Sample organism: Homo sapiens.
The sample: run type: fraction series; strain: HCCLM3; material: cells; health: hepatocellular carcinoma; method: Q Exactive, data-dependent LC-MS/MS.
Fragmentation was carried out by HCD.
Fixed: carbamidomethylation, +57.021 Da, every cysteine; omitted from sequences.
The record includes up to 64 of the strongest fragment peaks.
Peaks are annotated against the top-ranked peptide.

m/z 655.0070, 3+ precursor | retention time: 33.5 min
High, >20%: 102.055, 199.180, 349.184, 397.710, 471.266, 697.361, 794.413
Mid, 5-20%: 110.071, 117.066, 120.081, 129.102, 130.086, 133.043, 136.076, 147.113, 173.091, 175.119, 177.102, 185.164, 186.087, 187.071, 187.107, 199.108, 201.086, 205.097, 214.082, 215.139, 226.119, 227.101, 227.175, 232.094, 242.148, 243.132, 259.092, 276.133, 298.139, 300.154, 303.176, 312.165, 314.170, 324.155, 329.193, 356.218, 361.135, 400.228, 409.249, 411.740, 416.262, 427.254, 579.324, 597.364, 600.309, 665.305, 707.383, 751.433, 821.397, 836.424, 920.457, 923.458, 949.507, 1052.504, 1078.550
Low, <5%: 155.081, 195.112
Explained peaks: 397.710 (y8^2+), 794.413 (y8), 697.361 (y7), 349.184 (y7^2+), 102.055 (imm. E), 471.266 (y5), 199.180 (a2), 329.193 (y3), 227.175 (b2), 201.086 (int(EA)), 175.119 (y1), 600.309 (y6), 227.101 (int(EP)), 427.254 (b4), 400.228 (y4), 923.458 (y9), 226.119 (int(APG)), 242.148 (int(AVA)), 259.092 (int(EE)), 751.433 (b8-18), 1052.504 (y10), 300.154 (int(EAV)), 243.132 (int(LE)), 199.108 (int(EP-28)), 312.165 (y3-17), 173.091 (int(AT)), 597.364 (b6), 314.170 (int(LEA)), 215.139 (int(LE-28)), 298.139 (int(PEA)), 356.218 (b3), 324.155 (int(EPP)), 155.081 (int(PG)), 195.112 (int(PP))
Peptide matches:
1. LLEAVAATAAEEPPEAAPGR - almost certain, 99%
Modified residues: none
Formula: C85H139N23O30
Share of listed intensity explained: 67%